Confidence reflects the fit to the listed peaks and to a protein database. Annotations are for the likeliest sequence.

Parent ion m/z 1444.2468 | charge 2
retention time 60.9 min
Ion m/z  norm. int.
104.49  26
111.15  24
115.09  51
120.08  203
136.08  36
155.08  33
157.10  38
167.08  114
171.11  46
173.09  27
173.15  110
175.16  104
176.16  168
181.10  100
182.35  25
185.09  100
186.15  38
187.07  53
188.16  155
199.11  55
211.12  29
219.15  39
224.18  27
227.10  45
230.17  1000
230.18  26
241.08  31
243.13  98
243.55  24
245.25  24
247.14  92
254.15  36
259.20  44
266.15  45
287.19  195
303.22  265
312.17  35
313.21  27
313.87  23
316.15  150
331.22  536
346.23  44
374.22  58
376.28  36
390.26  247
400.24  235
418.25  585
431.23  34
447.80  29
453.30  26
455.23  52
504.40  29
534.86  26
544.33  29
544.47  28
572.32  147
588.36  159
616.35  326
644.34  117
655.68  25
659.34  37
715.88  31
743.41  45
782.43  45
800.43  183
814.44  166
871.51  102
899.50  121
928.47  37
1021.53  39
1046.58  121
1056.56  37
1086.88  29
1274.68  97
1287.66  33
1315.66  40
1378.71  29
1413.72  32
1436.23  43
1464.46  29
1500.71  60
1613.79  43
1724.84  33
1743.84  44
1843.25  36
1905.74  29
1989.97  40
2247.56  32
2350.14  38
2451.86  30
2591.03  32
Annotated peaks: y3 +PEA (316.15), y6 +TAR (644.34), y7 +V (743.41), y8 +A (814.44), y10 +LE (1056.56), y14 (1500.71), y15 +L (1613.79), b1 +(tmt)-T (331.22), b2 +S (418.25), b4 +PT (616.35), b6 +PS (800.43), b7 +V (899.50), b8 +F (1046.58), b10 +VE (1274.68), y4-17 (455.23), y16-18 (1724.84), b2-18 (400.24), b6-18 (782.43), a1 (303.22), a2 (390.26), a4 (588.36), a7 (871.51), TA-18 internal (155.08), SP-28 internal (157.10), SP-18 internal (167.08), LG internal (171.11), TA internal (173.09), PT-18 internal (181.10), SP internal (185.09), GE internal (187.07), PT internal (199.11), VF-28 internal (219.15), PE internal (227.10), EL internal (243.13), VF internal (247.14), PSVF internal (431.23), PSVFVE internal (659.34), immonium F (120.08), cleaved tag (230.17)
Matches:
- (tmt)-TSPTPSVFVELGEEELEAVTARPEA - 99%
PTMs: a TMT 6/10/11-plex tag on the N-terminus; Explained intensity: 71%; Cleavages seen: 13 of 24; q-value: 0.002; Protein's organism: Mus musculus; Measured neutral mass: 2886.479 Da; Order not fixed by the main ion series: P3-T4, P5-S6, V9-E10, G12-E15, L16-E17, T20-R22, P23-A25

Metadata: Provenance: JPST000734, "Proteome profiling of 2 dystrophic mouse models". The biological source of the sample is Mus musculus. Recorded for this sample: strain: C57BL/6 background; material: tibialis anterior muscle; health: mixed: healthy and Duchenne muscular dystrophy models; multiplexed genotypes: wild type, mdx, mdx52 (3 mice each); fraction: IEF fraction 17. Protease for the digest: trypsin. The fragmentation method was HCD, and the measurements were made on Q Exactive.